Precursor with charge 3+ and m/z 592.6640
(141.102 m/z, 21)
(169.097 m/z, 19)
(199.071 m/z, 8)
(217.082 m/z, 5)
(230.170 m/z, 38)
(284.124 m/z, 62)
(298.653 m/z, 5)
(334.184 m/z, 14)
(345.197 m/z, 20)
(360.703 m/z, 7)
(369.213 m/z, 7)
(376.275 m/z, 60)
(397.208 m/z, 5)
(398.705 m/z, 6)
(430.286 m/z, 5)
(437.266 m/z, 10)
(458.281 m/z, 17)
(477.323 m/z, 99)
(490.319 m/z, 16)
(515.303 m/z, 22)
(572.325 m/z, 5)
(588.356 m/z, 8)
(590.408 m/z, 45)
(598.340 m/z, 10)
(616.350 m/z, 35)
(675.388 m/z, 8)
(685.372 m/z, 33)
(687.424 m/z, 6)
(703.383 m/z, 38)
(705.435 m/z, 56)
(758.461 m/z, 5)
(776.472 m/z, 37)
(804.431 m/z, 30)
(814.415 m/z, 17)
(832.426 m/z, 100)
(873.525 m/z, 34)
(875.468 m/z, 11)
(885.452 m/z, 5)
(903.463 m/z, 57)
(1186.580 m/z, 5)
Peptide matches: {"[+229.1629]-DLGTSEAPADLTK[+229.1629]": "99%"}
Modifications: a TMT 6/10/11-plex tag on the N-terminus and a TMT 6/10/11-plex tag on K13 | Elemental formula: C71[13C]8H132N16[15N]2O27 | Monoisotopic mass: 1774.9718 Da | Bonds covered: 12 of 12 | Neutral mass: 1774.970 Da | Residues the ladder does not order: none
Interpreted peaks:
| m/z | ion |
|---|---|
| 376.275 | y1 +K[+229.1629] |
| 477.323 | y2 +T |
| 590.408 | y3 +L |
| 705.435 | y4 +D |
| 776.472 | y5 +A |
| 873.525 | y6 +P |
| 437.266 | y6++ |
| 345.197 | b1 +[+229.1629]-D |
| 458.281 | b2 +L |
| 515.303 | b3 +G |
| 616.350 | b4 +T |
| 703.383 | b5 +S |
| 832.426 | b6 +E |
| 903.463 | b7 +A |
| 1186.580 | b10 +PAD |
| 687.424 | y4-H2O |
| 758.461 | y5-H2O |
| 598.340 | b4-H2O |
| 685.372 | b5-H2O |
| 814.415 | b6-H2O |
| 885.452 | b7-H2O |
| 430.286 | a2 |
| 588.356 | a4 |
| 675.388 | a5 |
| 804.431 | a6 |
| 875.468 | a7 |
| 141.102 | int. AP-CO |
| 169.097 | int. AP |
| 199.071 | int. SE-H2O |
| 217.082 | int. SE |
| 284.124 | int. PAD |
| 397.208 | int. PADL |
| 230.170 | cleaved tag |

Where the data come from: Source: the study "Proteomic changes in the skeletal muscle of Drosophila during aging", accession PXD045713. Source organism: Drosophila melanogaster. enzyme=trypsin. Instrument and fragmentation method: Orbitrap Fusion, HCD.